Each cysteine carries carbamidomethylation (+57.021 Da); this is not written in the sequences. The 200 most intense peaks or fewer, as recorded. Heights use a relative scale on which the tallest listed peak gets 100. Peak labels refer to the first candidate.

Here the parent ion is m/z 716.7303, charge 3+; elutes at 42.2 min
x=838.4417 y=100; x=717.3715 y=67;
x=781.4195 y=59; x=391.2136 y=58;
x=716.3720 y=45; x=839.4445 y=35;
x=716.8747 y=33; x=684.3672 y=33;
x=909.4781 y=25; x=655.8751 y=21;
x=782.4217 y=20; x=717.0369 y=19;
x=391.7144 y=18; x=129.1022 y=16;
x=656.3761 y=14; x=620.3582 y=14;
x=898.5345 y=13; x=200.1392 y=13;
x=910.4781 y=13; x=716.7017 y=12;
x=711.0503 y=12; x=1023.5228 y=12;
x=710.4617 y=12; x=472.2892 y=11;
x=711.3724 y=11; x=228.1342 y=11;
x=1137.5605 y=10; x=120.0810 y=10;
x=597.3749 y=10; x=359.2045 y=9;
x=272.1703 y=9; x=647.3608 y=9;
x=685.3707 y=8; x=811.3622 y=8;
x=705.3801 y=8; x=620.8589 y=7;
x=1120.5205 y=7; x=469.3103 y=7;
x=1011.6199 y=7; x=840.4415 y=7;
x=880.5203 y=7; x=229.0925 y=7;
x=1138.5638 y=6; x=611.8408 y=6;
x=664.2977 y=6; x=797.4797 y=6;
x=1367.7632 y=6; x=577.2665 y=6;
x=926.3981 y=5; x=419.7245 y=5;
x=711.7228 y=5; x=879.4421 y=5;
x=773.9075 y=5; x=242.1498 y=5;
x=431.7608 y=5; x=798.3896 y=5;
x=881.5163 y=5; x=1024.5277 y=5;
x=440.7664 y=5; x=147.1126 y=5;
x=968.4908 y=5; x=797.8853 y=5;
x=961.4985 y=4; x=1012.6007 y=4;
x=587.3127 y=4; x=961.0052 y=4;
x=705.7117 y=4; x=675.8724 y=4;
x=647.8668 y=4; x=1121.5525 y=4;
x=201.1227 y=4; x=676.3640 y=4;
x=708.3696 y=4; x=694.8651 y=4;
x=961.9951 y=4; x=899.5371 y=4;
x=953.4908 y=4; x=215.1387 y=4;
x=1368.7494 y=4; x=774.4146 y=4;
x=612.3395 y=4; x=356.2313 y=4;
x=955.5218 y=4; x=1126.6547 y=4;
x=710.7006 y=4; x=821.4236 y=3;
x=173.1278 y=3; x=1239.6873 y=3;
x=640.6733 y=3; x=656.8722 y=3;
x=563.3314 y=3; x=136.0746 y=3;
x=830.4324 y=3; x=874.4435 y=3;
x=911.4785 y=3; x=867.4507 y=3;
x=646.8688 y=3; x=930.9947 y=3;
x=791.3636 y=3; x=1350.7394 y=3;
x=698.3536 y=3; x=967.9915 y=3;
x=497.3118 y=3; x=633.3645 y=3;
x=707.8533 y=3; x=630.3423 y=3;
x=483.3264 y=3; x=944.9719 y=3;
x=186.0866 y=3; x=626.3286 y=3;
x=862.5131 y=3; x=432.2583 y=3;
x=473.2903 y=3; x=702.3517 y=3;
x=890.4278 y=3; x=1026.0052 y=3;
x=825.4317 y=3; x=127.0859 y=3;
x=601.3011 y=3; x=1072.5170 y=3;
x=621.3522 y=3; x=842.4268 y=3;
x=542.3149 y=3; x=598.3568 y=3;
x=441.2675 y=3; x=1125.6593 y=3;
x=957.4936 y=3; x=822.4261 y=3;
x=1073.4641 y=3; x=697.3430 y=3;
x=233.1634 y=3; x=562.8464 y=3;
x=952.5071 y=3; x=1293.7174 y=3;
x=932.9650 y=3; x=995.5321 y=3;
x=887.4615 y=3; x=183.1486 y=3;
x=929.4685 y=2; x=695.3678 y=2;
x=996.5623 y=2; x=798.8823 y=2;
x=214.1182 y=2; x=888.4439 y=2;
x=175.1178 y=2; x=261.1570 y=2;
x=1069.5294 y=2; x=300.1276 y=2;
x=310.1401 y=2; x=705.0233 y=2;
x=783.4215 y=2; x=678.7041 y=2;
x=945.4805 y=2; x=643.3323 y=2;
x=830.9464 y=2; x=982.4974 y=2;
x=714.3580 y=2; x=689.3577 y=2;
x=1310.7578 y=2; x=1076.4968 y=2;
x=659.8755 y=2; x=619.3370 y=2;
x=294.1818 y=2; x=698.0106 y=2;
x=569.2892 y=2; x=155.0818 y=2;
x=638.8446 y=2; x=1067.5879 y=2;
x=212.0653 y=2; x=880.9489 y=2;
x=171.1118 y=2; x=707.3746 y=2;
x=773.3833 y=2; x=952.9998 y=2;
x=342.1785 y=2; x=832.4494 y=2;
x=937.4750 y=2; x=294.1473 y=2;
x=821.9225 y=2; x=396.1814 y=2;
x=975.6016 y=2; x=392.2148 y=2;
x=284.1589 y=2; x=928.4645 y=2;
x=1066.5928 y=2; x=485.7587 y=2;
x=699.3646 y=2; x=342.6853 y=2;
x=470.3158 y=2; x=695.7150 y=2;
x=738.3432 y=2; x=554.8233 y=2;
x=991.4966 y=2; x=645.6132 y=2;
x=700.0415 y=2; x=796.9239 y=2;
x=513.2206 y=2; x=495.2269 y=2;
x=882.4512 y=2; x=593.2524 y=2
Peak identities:
  175.1178 y1 +R
  272.1703 y2 +P
  359.2045 y3 +S
  472.2892 y4 +L
  587.3127 y5 +D
  684.3672 y6 +P
  342.6853 y6^2
  781.4195 y7 +P
  391.2136 y7^2
  838.4417 y8 +G
  419.7245 y8^2
  909.4781 y9 +A
  1023.5228 y10 +N
  1137.5605 y11 +N
  569.2892 y11^2
  228.1342 b2 +NL
  356.2313 b3 +K
  469.3103 b4 +L
  597.3749 b5 +Q
  710.4617 b6 +L
  797.4797 b7 +S
  898.5345 b8 +T
  1011.6199 b9 +L
  1125.6593 b10 +N
  563.3314 b10^2
  1239.6873 b11 +N
  620.3582 b11^2
  1310.7578 b12 +A
  655.8751 b12^2
  1367.7632 b13 +G
  342.1785 y3-NH3
  821.4236 y8-NH3
  1120.5205 y11-NH3
  952.5071 y18-NH3^2
  880.5203 b8-H2O
  440.7664 b8-H2O^2
  497.3118 b9-H2O^2
  554.8233 b10-NH3^2
  611.8408 b11-NH3^2
  1293.7174 b12-NH3
  646.8688 b12-H2O^2
  647.3608 b12-NH3^2
  1350.7394 b13-NH3
  675.8724 b13-NH3^2
  830.4324 b16-NH3^2
  200.1392 a2
  711.0503 precursor-NH3^3
  127.0859 internal GP-CO
  155.0818 internal GP
  173.1278 internal LS-CO
  186.0866 internal NA
  201.1227 internal LS
  215.1387 internal TL
  229.0925 internal NN
  242.1498 internal LQ
  300.1276 internal NNA
  310.1401 internal PPD
  483.3264 internal LKLQ
  391.7144 y7^2 M+1
  392.2148 y7^2 M+2
  441.2675 b8-H2O^2 M+1
  470.3158 b4 M+1
  473.2903 y4 M+1
  612.3395 b11-NH3^2 M+1
  620.8589 b11^2 M+1
  647.8668 b12-NH3^2 M+1
  656.3761 b12^2 M+1
  656.8722 b12^2 M+2
  685.3707 y6 M+1
  782.4217 y7 M+1
  783.4215 y7 M+2
  822.4261 y8-NH3 M+1
  839.4445 y8 M+1
  840.4415 y8 M+2
  881.5163 b8-H2O M+1
  899.5371 b8 M+1
  910.4781 y9 M+1
  911.4785 y9 M+2
  1024.5277 y10 M+1
  1126.6547 b10 M+1
  1138.5638 y11 M+1
Proposed sequence: NLKLQLSTLNNAGPPDLSPR 0.99
Modifications: none; Formula: C93H158N28O30; Precursor error: -0.4 ppm; Intensity explained: 58%; Bonds covered: 18 of 19; Order taken from the database: N1-L2

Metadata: Sample conditions: run type: standard. Tandem mass spectra were obtained by HCD. No biological sample was used; the peptides were synthesised.